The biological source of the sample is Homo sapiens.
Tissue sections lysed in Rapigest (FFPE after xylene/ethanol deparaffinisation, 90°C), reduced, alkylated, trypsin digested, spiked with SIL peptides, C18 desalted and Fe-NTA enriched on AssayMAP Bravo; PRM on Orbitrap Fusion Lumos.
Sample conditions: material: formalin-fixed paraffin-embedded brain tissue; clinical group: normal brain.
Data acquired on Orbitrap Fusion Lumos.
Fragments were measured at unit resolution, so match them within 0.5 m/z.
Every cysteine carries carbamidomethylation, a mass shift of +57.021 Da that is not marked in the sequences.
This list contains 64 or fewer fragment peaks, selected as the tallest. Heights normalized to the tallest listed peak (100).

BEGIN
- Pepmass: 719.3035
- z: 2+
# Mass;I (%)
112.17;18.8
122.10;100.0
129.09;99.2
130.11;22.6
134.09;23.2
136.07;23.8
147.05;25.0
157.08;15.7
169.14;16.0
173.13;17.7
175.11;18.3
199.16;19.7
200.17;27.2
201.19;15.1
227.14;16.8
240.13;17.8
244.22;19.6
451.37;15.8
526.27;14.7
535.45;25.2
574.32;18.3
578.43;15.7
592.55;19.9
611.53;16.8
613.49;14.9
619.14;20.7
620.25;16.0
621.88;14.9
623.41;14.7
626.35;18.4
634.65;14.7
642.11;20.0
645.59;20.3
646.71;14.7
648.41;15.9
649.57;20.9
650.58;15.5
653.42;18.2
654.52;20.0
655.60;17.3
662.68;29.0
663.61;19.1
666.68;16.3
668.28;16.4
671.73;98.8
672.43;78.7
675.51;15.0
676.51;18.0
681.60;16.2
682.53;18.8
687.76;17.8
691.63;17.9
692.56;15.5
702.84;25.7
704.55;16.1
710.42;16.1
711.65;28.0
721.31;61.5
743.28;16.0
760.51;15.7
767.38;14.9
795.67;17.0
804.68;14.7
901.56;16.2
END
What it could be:
  QDYKEGEM(+15.99)T(+79.97)LK	75%
  QDY(+79.97)KEGEM(+15.99)TLK	15%
Protein match: Proteasome subunit alpha type-4 (PSMA4, P25789)
Protein positions: 177-187
Species: Homo sapiens
Precursor neutral mass: 1436.592 Da
Labelled peaks (top candidate):
129.09	y1-H2O
721.31	b6
535.45	b4
147.05	y1
136.07	imm. Y
244.22	b2
676.51	y6-H3PO4
227.14	b2-NH3
710.42	prec-H2O^2+